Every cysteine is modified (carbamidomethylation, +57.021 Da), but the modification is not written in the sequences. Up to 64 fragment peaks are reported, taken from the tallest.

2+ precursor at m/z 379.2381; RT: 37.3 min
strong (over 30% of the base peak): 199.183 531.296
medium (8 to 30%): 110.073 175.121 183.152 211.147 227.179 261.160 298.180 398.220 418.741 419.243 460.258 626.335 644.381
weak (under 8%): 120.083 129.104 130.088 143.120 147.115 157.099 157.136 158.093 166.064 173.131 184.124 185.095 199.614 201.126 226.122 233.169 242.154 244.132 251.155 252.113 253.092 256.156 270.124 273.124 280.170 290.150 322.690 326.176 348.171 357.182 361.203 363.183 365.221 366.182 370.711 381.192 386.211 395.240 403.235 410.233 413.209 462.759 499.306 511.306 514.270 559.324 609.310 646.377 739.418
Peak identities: 175.121 [y1 +R]; 290.150 [y2 +D]; 403.235 [y3 +L]; 460.258 [y4 +G]; 531.296 [y5 +A]; 644.381 [y6 +I]; 322.690 [y6^2]; 227.179 [b2 +LI]; 158.093 [y1-17]; 273.124 [y2-17]; 386.211 [y3-17]; 514.270 [y5-17]; 199.183 [a2]; 242.154 [int. IAG]; 357.182 [int. AGLD]
Assignment: LIAGLDR
Conf.: 0.99
Elemental formula: C33H60N10O10 | Precursor mass error: +16.2 ppm | Share of listed intensity explained: 49% | Bonds covered: 6 of 6 | From protein: DNA-directed RNA polymerase subunit beta' (rpoC, P77839) | Position in protein: 716-722 | Species: Brochothrix thermosphacta | Neutral mass: 756.462 Da | Order not shown by the fragments: none
Probable co-eluting peptide: PLSPLDIHNK, 3+, precursor 378.55. Ions: 147.115 [y1]; 211.147 [b2]; 261.160 [y2]; 298.180 [b3]; 398.220 [y3]; 511.306 [y4]; 626.335 [y5]; 739.418 [y6]

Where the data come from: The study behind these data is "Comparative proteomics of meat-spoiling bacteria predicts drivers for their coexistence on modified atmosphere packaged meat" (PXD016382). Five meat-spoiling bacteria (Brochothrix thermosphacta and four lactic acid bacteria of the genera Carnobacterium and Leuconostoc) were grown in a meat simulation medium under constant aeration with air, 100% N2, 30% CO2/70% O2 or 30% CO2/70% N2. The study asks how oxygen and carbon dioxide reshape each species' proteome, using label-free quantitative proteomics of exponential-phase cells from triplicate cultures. Experimental condition: material: bacterial cells; medium: meat simulation medium; time: exponential growth phase. Digestion enzyme: trypsin. Fragmentation: HCD; instrument: Q Exactive HF-X.